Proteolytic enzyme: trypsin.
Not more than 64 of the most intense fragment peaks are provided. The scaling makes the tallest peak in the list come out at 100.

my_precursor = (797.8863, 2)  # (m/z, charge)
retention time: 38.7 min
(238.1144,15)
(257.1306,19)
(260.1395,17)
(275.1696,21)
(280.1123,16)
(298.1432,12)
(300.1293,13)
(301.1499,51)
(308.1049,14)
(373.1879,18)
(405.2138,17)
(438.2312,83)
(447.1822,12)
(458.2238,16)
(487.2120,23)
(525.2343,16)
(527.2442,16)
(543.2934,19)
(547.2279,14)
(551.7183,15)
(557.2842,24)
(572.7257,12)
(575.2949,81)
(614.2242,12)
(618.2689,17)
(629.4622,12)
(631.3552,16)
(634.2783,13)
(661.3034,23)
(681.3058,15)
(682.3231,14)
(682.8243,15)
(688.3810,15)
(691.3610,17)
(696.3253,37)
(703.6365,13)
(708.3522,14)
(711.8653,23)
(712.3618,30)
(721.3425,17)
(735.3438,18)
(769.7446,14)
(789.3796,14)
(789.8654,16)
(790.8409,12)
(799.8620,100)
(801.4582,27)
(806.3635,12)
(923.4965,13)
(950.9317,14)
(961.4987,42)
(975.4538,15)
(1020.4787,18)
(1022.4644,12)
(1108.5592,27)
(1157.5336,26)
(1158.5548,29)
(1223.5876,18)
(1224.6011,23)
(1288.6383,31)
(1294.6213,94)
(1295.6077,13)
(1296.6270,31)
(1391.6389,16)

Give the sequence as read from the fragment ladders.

For precursor m/z 797.8863 and charge 2+: neutral mass 1593.758 Da.

The y-ion series, read from the C-terminus, with a start of 19.018 (water plus a proton):
y ion 275.1696: +256.1518 = perhaps K + Q (order unknown)
y ion 438.2312: +163.0616 = Y
y ion 575.2949: +137.0637 = H
y ion 688.3810: +113.0861 = L/I
y ion 801.4582: +113.0772 = L/I
y ion 961.4987: +160.0405 = C(+57.02)
y ion 1108.5592: +147.0605 = F
y ion 1223.5876: +115.0284 = D
y ion 1294.6213: +71.0337 = A
The whole peptide (MH+) lies 300.14 above the last y ion, matching residues not identified by this step

Here is the b series, read from the N-terminus and starting from a proton (1.007):
b ion 301.1499: +300.1426 = residues not identified by this step
b ion 487.2120: +186.0621 = perhaps W, or A + D, or E + G (order unknown)
b ion 634.2783: +147.0663 = F
b ion 1020.4787: +386.2004 = residues not identified by this step
b ion 1157.5336: +137.0549 = H
b ion 1391.6389: +234.1053 = perhaps A + Y, or F + S, or H + P (order unknown)
The last b ion falls 185.12 short of MH+ minus water, which corresponds to perhaps G + K (order unknown)

Joining the ladders at b 1391.6389 and y 275.1696: 71.04 = A

What the steps support is [300.1426]ADFC(cam)LLHYA[185.12]; they leave the rest open. Each L may be isoleucine.

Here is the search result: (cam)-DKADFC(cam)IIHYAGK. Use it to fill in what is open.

300.1426 Da is (cam)-DK, whose residues add up to 300.143.
185.12 Da is GK, whose residues add up to 185.116.
Its calculated mass is 1593.761 Da, and the precursor gives 1593.758.

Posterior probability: 0.85
Fragment ions:
y3	275.1696
y4	438.2312
y5	575.2949
y6	688.3810
y7	801.4582
y8	961.4987
y9	1108.5592
y10	1223.5876
y11	1294.6213
y12++	711.8653
b2	301.1499
b4	487.2120
b5	634.2783
b8	1020.4787
b9	1157.5336
b11	1391.6389
b11++	696.3253
precursor-NH3++	789.3796
FC(cam)-CO internal	280.1123
FC(cam) internal	308.1049
y12++ M+1	712.3618
y10 M+1	1224.6011